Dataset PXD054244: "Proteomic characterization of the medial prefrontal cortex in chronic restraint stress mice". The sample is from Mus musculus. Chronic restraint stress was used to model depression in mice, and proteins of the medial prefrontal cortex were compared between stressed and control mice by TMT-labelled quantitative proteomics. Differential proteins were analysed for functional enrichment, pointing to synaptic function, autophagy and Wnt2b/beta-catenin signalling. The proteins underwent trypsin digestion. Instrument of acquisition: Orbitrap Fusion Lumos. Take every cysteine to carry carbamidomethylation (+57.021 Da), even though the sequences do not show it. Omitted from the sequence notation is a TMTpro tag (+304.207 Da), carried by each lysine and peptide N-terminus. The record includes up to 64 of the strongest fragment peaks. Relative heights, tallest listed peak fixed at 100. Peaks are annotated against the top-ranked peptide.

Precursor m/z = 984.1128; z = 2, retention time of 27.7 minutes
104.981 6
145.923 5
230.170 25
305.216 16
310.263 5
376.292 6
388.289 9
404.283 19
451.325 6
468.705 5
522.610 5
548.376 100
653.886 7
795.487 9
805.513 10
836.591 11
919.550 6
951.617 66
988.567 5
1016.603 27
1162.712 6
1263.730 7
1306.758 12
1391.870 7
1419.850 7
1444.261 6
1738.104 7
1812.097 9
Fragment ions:
451.325 → y(1) +K
548.376 → y(2) +P
805.513 → y(5) +SGL
919.550 → y(6) +N
1016.603 → y(7) +P
404.283 → b(1) +V
836.591 → b(2) +K
951.617 → b(3) +D
1162.712 → b(5) +PN
1306.758 → b(7) +SG
653.886 → b(7) 2+
1419.850 → b(8) +L
376.292 → a(1)
305.216 → intact tag
Best match: VKDPNSGLPK - secure
Modifications: only the fixed ones
Chemical formula: C70[13C]21H154N16[15N]6O24
Monoisotopic mass: 1966.2033 Da
Backbone bonds with an ion: 8 of 9
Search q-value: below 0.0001
Source protein: Drebrin-like protein (Dbnl, Q62418)
Taxon: Mus musculus
Neutral mass: 1966.211 Da